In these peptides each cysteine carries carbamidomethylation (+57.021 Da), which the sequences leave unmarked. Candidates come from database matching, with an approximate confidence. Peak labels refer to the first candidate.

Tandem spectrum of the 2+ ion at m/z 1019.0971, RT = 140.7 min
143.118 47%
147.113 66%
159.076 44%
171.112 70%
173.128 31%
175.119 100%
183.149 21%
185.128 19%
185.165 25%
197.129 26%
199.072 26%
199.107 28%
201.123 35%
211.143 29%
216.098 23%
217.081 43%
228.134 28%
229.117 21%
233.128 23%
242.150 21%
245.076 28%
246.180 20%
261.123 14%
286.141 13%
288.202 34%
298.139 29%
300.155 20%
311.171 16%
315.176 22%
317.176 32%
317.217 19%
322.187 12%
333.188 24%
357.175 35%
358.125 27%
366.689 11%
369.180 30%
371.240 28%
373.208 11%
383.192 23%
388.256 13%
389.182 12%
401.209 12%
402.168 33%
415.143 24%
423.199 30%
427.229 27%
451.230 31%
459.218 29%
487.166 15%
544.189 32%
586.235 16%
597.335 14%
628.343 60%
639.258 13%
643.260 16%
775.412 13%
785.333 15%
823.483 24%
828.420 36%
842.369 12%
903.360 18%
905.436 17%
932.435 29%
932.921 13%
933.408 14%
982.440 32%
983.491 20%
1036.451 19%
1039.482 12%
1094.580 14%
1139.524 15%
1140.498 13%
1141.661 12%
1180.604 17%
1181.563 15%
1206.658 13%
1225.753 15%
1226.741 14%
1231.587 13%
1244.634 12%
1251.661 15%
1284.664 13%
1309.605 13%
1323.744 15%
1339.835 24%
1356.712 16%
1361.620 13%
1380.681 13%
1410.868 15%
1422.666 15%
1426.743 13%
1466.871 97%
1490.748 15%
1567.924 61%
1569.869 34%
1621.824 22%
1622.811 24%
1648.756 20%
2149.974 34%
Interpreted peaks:
- 1466.87: y14
- 171.11: b2
- 147.11: y1
- 1567.92: y15
- 143.12: a2
- 357.18: b4
- 242.15: GAL internal
- 300.16: b3
- 246.18: y2
- 317.22: y3
- 286.14: VEG internal
- 388.26: y4
Proposed sequence: AVEGLTGALFQRPPLVAAVK
Confidence: 99%
Mods: none
Intensity explained: 20%
Cleavages seen: 9 of 19
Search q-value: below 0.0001

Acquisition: Organism of origin: Schistosoma mansoni. The sample: material: male head; time: adult, 45 days after mouse infection; sex: male. The enzyme used for digestion was trypsin.